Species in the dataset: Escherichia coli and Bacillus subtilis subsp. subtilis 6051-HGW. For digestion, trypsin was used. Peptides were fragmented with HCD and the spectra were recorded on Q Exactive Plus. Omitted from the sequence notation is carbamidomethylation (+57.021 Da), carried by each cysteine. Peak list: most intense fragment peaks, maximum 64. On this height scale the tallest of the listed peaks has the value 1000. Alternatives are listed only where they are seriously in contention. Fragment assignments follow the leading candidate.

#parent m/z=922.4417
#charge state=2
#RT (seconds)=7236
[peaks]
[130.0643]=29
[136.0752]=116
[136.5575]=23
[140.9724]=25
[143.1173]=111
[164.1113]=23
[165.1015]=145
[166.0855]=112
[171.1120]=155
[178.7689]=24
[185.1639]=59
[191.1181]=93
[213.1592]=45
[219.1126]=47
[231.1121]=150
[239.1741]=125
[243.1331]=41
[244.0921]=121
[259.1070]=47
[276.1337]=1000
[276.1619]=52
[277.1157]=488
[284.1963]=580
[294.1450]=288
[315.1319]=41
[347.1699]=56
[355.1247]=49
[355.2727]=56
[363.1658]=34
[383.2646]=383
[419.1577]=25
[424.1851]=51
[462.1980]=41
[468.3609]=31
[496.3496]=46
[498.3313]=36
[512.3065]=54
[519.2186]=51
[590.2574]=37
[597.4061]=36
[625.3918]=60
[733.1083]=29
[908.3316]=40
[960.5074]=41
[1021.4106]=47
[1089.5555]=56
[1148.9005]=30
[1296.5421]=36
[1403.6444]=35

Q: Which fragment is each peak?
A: 166.0855 y1, 294.1450 y2, 171.1120 b2, 284.1963 b3, 383.2646 b4, 496.3496 b5, 625.3918 b6, 960.5074 b9, 1089.5555 b10, 276.1337 y2-H2O, 277.1157 y2-NH3, 424.1851 y3-NH3, 143.1173 a2, 355.2727 a4, 185.1639 int. LV-CO, 191.1181 int. AF-CO, 213.1592 int. LV, 219.1126 int. AF, 243.1331 int. LE, 244.0921 int. AGD, 315.1319 int. AGDA, 347.1699 int. AFQ, 462.1980 int. DAFQ, 136.0752 immonium Y

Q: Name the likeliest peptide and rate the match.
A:
1. GILVLEGDYEAGDAFQF, 0.99

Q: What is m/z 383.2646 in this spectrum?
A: The m/z 383.2646 peak is b4, meaning the first 4 residues (GILV), charge 1+.

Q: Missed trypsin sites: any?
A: It has none.

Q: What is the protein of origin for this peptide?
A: Putative tRNA-binding protein YtpR (ytpR, O34943, Bacillus subtilis), residues 185 to 201.